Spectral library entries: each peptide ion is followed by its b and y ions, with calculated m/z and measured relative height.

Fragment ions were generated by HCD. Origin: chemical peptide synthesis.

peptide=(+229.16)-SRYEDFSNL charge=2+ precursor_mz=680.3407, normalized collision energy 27
m/z = 132.102 abundance = 0.02 assignment = y_1
m/z = 246.145 abundance = 0.11 assignment = y_2
m/z = 333.177 abundance = 0.04 assignment = y_3
m/z = 383.208 abundance = 0.13 assignment = b_4++
m/z = 440.722 abundance = 1.00 assignment = b_5++
m/z = 473.303 abundance = 0.02 assignment = b_2
m/z = 480.245 abundance = 0.04 assignment = y_4
m/z = 514.256 abundance = 0.09 assignment = b_6++
m/z = 557.772 abundance = 0.13 assignment = b_7++
m/z = 614.793 abundance = 0.70 assignment = b_8++
m/z = 880.436 abundance = 0.09 assignment = b_5
m/z = 1027.505 abundance = 0.04 assignment = b_6
m/z = 1114.537 abundance = 0.07 assignment = b_7

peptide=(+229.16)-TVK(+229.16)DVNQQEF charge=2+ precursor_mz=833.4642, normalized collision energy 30
m/z = 166.086 abundance = 0.05 assignment = y_1
m/z = 331.218 abundance = 0.05 assignment = b_1
m/z = 423.187 abundance = 0.02 assignment = y_3
m/z = 430.286 abundance = 0.06 assignment = b_2
m/z = 501.323 abundance = 0.09 assignment = b_5++
m/z = 558.345 abundance = 0.14 assignment = b_6++
m/z = 622.374 abundance = 0.34 assignment = b_7++
m/z = 665.289 abundance = 0.02 assignment = y_5
m/z = 686.403 abundance = 0.70 assignment = b_8++
m/z = 750.925 abundance = 1.00 assignment = b_9++
m/z = 764.357 abundance = 0.03 assignment = y_6
m/z = 787.544 abundance = 0.03 assignment = b_3
m/z = 902.571 abundance = 0.16 assignment = b_4
m/z = 1001.640 abundance = 0.06 assignment = b_5
m/z = 1115.682 abundance = 0.07 assignment = b_6
m/z = 1236.642 abundance = 0.03 assignment = y_8
m/z = 1243.741 abundance = 0.06 assignment = b_7
m/z = 1335.711 abundance = 0.04 assignment = y_9
m/z = 1371.800 abundance = 0.02 assignment = b_8

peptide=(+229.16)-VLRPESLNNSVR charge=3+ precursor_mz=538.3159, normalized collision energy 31
m/z = 175.119 abundance = 0.88 assignment = y_1
m/z = 274.187 abundance = 0.06 assignment = y_2
m/z = 299.716 abundance = 0.54 assignment = b_3++
m/z = 329.239 abundance = 0.12 assignment = b_1
m/z = 361.219 abundance = 0.05 assignment = y_3
m/z = 412.763 abundance = 0.29 assignment = b_5++
m/z = 442.323 abundance = 0.11 assignment = b_2
m/z = 456.279 abundance = 0.10 assignment = b_6++
m/z = 475.262 abundance = 0.10 assignment = y_4
m/z = 508.262 abundance = 0.14 assignment = y_9++
m/z = 512.821 abundance = 0.09 assignment = b_7++
m/z = 569.843 abundance = 0.30 assignment = b_8++
m/z = 589.305 abundance = 0.38 assignment = y_5
m/z = 626.864 abundance = 0.49 assignment = b_9++
m/z = 642.855 abundance = 0.14 assignment = y_11++
m/z = 670.380 abundance = 1.00 assignment = b_10++
m/z = 702.389 abundance = 0.16 assignment = y_6
m/z = 719.914 abundance = 0.63 assignment = b_11++
m/z = 789.421 abundance = 0.41 assignment = y_7
m/z = 918.464 abundance = 0.06 assignment = y_8
m/z = 1015.517 abundance = 0.44 assignment = y_9
m/z = 1339.753 abundance = 0.03 assignment = b_10

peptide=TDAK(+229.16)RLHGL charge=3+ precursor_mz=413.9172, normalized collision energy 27
m/z = 132.102 abundance = 0.15 assignment = y_1
m/z = 189.123 abundance = 0.39 assignment = y_2
m/z = 217.082 abundance = 0.15 assignment = b_2
m/z = 326.182 abundance = 0.12 assignment = y_3
m/z = 401.243 abundance = 0.21 assignment = b_5++
m/z = 457.785 abundance = 0.18 assignment = b_6++
m/z = 476.816 abundance = 0.09 assignment = y_6++
m/z = 512.335 abundance = 0.79 assignment = y_7++
m/z = 526.314 abundance = 1.00 assignment = b_7++
m/z = 554.825 abundance = 0.39 assignment = b_8++
m/z = 569.848 abundance = 0.48 assignment = y_8++
m/z = 595.367 abundance = 0.03 assignment = y_5

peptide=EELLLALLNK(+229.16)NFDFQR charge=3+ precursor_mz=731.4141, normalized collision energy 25
m/z = 175.119 abundance = 0.03 assignment = y_1
m/z = 259.092 abundance = 0.18 assignment = b_2
m/z = 372.177 abundance = 0.21 assignment = b_3
m/z = 450.246 abundance = 0.10 assignment = y_3
m/z = 485.261 abundance = 0.10 assignment = b_4
m/z = 565.273 abundance = 0.04 assignment = y_4
m/z = 592.325 abundance = 0.03 assignment = y_7++
m/z = 598.345 abundance = 0.04 assignment = b_5
m/z = 649.346 abundance = 0.43 assignment = y_8++
m/z = 669.382 abundance = 0.07 assignment = b_6
m/z = 683.929 abundance = 0.03 assignment = b_10++
m/z = 705.888 abundance = 0.38 assignment = y_9++
m/z = 712.341 abundance = 0.03 assignment = y_5
m/z = 762.430 abundance = 0.47 assignment = y_10++
m/z = 782.466 abundance = 0.06 assignment = b_7
m/z = 797.949 abundance = 1.00 assignment = y_11++
m/z = 826.384 abundance = 0.16 assignment = y_6
m/z = 854.491 abundance = 0.84 assignment = y_12++
m/z = 871.998 abundance = 0.07 assignment = b_13++
m/z = 895.550 abundance = 0.01 assignment = b_8
m/z = 911.033 abundance = 0.31 assignment = y_13++
m/z = 967.575 abundance = 0.16 assignment = y_14++

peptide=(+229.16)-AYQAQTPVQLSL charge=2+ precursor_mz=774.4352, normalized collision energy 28
m/z = 219.134 abundance = 0.08 assignment = y_2
m/z = 332.218 abundance = 0.05 assignment = y_3
m/z = 460.277 abundance = 0.07 assignment = y_4
m/z = 592.329 abundance = 0.07 assignment = b_3
m/z = 656.398 abundance = 0.16 assignment = y_6
m/z = 663.366 abundance = 0.07 assignment = b_4
m/z = 791.425 abundance = 0.30 assignment = b_5
m/z = 892.473 abundance = 1.00 assignment = b_6
m/z = 1088.594 abundance = 0.26 assignment = b_8
m/z = 1216.652 abundance = 0.16 assignment = b_9

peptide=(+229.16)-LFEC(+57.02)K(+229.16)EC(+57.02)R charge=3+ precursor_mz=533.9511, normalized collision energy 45
m/z = 175.119 abundance = 1.00 assignment = y_1
m/z = 335.150 abundance = 0.87 assignment = y_2
m/z = 343.254 abundance = 0.76 assignment = b_1
m/z = 411.229 abundance = 0.03 assignment = y_4++
m/z = 464.192 abundance = 0.10 assignment = y_3
m/z = 490.323 abundance = 0.58 assignment = b_2
m/z = 491.244 abundance = 0.12 assignment = y_5++
m/z = 555.765 abundance = 0.04 assignment = y_6++
m/z = 568.831 abundance = 0.11 assignment = b_5++
m/z = 619.365 abundance = 0.66 assignment = b_3
m/z = 629.299 abundance = 0.15 assignment = y_7++
m/z = 633.352 abundance = 0.08 assignment = b_6++
m/z = 779.396 abundance = 0.16 assignment = b_4
m/z = 981.481 abundance = 0.07 assignment = y_5
m/z = 1110.523 abundance = 0.08 assignment = y_6
m/z = 1257.592 abundance = 0.07 assignment = y_7

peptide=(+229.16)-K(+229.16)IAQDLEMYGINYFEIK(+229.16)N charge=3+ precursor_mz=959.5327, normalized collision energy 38
m/z = 294.218 abundance = 0.03 assignment = b_1++
m/z = 350.760 abundance = 0.03 assignment = b_2++
m/z = 386.278 abundance = 0.05 assignment = b_3++
m/z = 450.308 abundance = 0.07 assignment = b_4++
m/z = 490.319 abundance = 0.19 assignment = y_2
m/z = 507.821 abundance = 0.80 assignment = b_5++
m/z = 564.363 abundance = 0.24 assignment = b_6++
m/z = 587.428 abundance = 0.08 assignment = b_1
m/z = 603.403 abundance = 0.13 assignment = y_3
m/z = 628.884 abundance = 1.00 assignment = b_7++
m/z = 694.405 abundance = 0.35 assignment = b_8++
m/z = 700.512 abundance = 0.05 assignment = b_2
m/z = 732.445 abundance = 0.11 assignment = y_4
m/z = 771.549 abundance = 0.03 assignment = b_3
m/z = 775.936 abundance = 0.09 assignment = b_9++
m/z = 804.447 abundance = 0.22 assignment = b_10++
m/z = 860.989 abundance = 0.02 assignment = b_11++
m/z = 879.514 abundance = 0.11 assignment = y_5
m/z = 899.608 abundance = 0.03 assignment = b_4
m/z = 918.010 abundance = 0.02 assignment = b_12++
m/z = 1014.635 abundance = 0.10 assignment = b_5
m/z = 1042.577 abundance = 0.06 assignment = y_6
m/z = 1127.719 abundance = 0.04 assignment = b_6
m/z = 1156.620 abundance = 0.06 assignment = y_7
m/z = 1256.761 abundance = 0.09 assignment = b_7
m/z = 1326.725 abundance = 0.03 assignment = y_9
m/z = 1387.802 abundance = 0.03 assignment = b_8
m/z = 1607.887 abundance = 0.01 assignment = b_10

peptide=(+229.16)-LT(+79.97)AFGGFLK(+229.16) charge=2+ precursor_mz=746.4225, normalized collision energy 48
m/z = 343.254 abundance = 0.78 assignment = b_1
m/z = 376.276 abundance = 1.00 assignment = y_1
m/z = 489.360 abundance = 0.43 assignment = y_2
m/z = 636.428 abundance = 0.11 assignment = y_3
m/z = 693.450 abundance = 0.10 assignment = y_4
m/z = 750.471 abundance = 0.19 assignment = y_5
m/z = 897.540 abundance = 0.12 assignment = y_6
m/z = 968.577 abundance = 0.08 assignment = y_7

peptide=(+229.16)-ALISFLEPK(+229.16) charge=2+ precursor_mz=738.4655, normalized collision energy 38
m/z = 301.207 abundance = 0.36 assignment = b_1
m/z = 376.276 abundance = 0.09 assignment = y_1
m/z = 414.291 abundance = 0.47 assignment = b_2
m/z = 473.328 abundance = 1.00 assignment = y_2
m/z = 527.375 abundance = 0.25 assignment = b_3
m/z = 602.371 abundance = 0.11 assignment = y_3
m/z = 614.407 abundance = 0.17 assignment = b_4
m/z = 715.455 abundance = 0.08 assignment = y_4
m/z = 761.476 abundance = 0.14 assignment = b_5
m/z = 862.524 abundance = 0.05 assignment = y_5
m/z = 874.560 abundance = 0.11 assignment = b_6
m/z = 949.556 abundance = 0.12 assignment = y_6
m/z = 1003.603 abundance = 0.18 assignment = b_7
m/z = 1062.640 abundance = 0.05 assignment = y_7
m/z = 1175.724 abundance = 0.03 assignment = y_8

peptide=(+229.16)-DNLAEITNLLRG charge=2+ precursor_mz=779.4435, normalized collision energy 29
m/z = 345.197 abundance = 0.98 assignment = b_1
m/z = 459.240 abundance = 0.33 assignment = b_2
m/z = 572.324 abundance = 0.54 assignment = b_3
m/z = 643.361 abundance = 0.37 assignment = b_4
m/z = 673.399 abundance = 0.18 assignment = y_6
m/z = 741.927 abundance = 1.00 assignment = b_11++
m/z = 772.404 abundance = 0.96 assignment = b_5
m/z = 786.483 abundance = 0.53 assignment = y_7
m/z = 885.488 abundance = 0.40 assignment = b_6
m/z = 915.526 abundance = 0.34 assignment = y_8
m/z = 986.536 abundance = 0.70 assignment = b_7
m/z = 1099.647 abundance = 0.21 assignment = y_10
m/z = 1100.578 abundance = 0.34 assignment = b_8
m/z = 1213.663 abundance = 0.68 assignment = b_9

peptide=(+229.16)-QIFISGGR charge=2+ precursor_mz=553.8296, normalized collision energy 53
m/z = 175.119 abundance = 0.30 assignment = y_1
m/z = 232.140 abundance = 0.05 assignment = y_2
m/z = 289.162 abundance = 0.07 assignment = y_3
m/z = 358.229 abundance = 1.00 assignment = b_1
m/z = 376.194 abundance = 0.09 assignment = y_4
m/z = 471.313 abundance = 0.36 assignment = b_2
m/z = 489.278 abundance = 0.04 assignment = y_5
m/z = 618.381 abundance = 0.10 assignment = b_3
m/z = 636.346 abundance = 0.03 assignment = y_6
m/z = 749.430 abundance = 0.01 assignment = y_7

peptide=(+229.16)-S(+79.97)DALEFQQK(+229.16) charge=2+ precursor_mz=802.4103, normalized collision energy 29
m/z = 376.276 abundance = 0.92 assignment = y_1
m/z = 397.169 abundance = 0.49 assignment = b_1
m/z = 504.334 abundance = 0.63 assignment = y_2
m/z = 512.195 abundance = 0.85 assignment = b_2
m/z = 583.233 abundance = 0.37 assignment = b_3
m/z = 632.393 abundance = 0.52 assignment = y_3
m/z = 696.317 abundance = 0.41 assignment = b_4
m/z = 779.461 abundance = 1.00 assignment = y_4
m/z = 825.359 abundance = 0.48 assignment = b_5
m/z = 908.504 abundance = 0.76 assignment = y_5
m/z = 972.428 abundance = 0.13 assignment = b_6
m/z = 1021.588 abundance = 0.40 assignment = y_6
m/z = 1092.625 abundance = 0.85 assignment = y_7
m/z = 1100.486 abundance = 0.13 assignment = b_7
m/z = 1207.652 abundance = 0.37 assignment = y_8
m/z = 1228.545 abundance = 0.15 assignment = b_8